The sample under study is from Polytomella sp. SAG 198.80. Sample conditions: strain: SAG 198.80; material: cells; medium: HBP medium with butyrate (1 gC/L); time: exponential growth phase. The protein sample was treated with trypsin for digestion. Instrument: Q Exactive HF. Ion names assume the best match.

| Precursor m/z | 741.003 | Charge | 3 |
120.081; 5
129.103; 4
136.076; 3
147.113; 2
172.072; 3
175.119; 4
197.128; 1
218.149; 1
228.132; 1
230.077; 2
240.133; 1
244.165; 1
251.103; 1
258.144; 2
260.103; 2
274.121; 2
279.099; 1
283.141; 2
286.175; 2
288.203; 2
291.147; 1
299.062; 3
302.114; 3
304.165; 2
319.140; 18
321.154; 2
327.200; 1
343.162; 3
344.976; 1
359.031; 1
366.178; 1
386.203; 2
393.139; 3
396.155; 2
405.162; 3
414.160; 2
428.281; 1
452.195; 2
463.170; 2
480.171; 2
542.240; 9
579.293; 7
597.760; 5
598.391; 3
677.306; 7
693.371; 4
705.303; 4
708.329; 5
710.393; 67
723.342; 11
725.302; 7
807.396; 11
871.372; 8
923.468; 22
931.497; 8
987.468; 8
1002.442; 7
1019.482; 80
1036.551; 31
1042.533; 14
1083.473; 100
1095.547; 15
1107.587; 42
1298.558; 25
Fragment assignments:
mz,ion
175.119,y1 +R
579.293,y4 +EM(+15.99)K
708.329,y5 +E
1083.473,y8 +PDY
542.240,y8 2+
1298.558,y10 +SQ
172.072,b2 +NG
319.140,b3 +F
807.396,y6-CH4SO
1019.482,y8-CH4SO
597.760,y9-NH3 2+
302.114,b3-NH3
291.147,a3
304.165,internal-GFV
327.200,internal-VLN
343.162,internal-LND
393.139,internal-NDY
480.171,internal-NDYS
120.081,immonium F
136.076,immonium Y
Proposed peptides:
  NGFVLNDYSQPDYEEM(+15.99)KR	90%
Share of listed intensity explained: 48%
Backbone bonds with an ion: 7 of 17
Protein: Uncharacterized protein (PPAR00522_LOCUS15330, A0A7S0YPK2)
Residues: 124-141
Observed mass: 2219.987 Da